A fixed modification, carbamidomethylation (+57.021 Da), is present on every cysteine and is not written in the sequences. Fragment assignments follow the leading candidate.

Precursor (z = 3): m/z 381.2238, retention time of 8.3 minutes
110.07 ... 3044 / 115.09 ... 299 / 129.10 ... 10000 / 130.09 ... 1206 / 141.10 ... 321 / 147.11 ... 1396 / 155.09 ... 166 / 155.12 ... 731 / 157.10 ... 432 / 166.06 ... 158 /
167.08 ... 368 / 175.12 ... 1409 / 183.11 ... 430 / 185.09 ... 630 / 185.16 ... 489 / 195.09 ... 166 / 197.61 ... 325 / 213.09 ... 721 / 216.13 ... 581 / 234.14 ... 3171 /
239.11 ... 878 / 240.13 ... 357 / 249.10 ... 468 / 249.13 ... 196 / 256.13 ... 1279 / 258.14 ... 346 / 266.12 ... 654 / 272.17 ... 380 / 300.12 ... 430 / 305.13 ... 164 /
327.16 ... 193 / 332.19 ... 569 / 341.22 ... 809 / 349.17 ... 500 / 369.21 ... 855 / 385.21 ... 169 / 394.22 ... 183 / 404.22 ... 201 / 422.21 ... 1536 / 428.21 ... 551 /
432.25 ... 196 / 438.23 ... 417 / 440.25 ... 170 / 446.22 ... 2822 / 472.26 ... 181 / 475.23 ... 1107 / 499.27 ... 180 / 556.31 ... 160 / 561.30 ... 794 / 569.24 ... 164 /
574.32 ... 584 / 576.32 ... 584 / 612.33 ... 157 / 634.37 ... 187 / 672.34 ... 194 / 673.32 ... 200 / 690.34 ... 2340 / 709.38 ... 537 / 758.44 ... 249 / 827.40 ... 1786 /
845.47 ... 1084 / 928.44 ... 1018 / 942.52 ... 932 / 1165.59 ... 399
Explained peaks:
147.11,y1 +K
234.14,y2 +S
349.17,y3 +D
446.22,y4 +P
574.32,y5 +K
758.44,y7 +AI
845.47,y8 +S
942.52,y9 +P
129.10,y1-H2O
130.09,y1-NH3
216.13,y2-H2O
428.21,y4-H2O
556.31,y5-H2O
183.11,b2-NH3
438.23,b5-NH3
256.13,APS internal
300.12,PDS internal
327.16,APSA internal
369.21,PSAI internal
ID: KAPSAIKPDSK (0.99)
Modifications: none; Formula: C50H88N14O16; Matched intensity: 50%; Species: Apis mellifera

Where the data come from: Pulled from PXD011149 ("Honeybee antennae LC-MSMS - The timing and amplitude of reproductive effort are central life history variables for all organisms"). The sample material stems from Apis mellifera. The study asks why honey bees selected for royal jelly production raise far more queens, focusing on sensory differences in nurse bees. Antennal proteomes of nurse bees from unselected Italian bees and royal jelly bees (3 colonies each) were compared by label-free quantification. The proteins had been digested by trypsin. The instrument was Q Exactive.